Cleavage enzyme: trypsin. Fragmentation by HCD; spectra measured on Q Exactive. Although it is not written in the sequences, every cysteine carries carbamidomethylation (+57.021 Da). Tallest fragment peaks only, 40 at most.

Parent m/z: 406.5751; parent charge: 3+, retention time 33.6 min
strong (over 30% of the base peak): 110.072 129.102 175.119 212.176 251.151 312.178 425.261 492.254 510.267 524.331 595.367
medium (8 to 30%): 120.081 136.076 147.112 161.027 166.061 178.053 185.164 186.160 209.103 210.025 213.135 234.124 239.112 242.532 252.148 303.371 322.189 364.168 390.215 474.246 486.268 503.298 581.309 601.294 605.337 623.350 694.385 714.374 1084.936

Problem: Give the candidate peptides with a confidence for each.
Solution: IHASTLAVLHR
ID confidence: 99%

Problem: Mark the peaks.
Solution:
ion	m/z
y(3)	425.261
y(5)	595.367
y(1)	175.119
imm H	110.072
y(2)	312.178
b(2)	251.151
y(4)	524.331
b(5)-18	492.254
b(5)	510.267
b(7)	694.385
b(6)	623.350
HA internal	209.103
b(3)	322.189
y(3)^2	213.135
b(6)-18	605.337

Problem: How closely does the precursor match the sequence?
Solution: Taking 406.5753 as the calculated m/z, the error equals -0.5 ppm.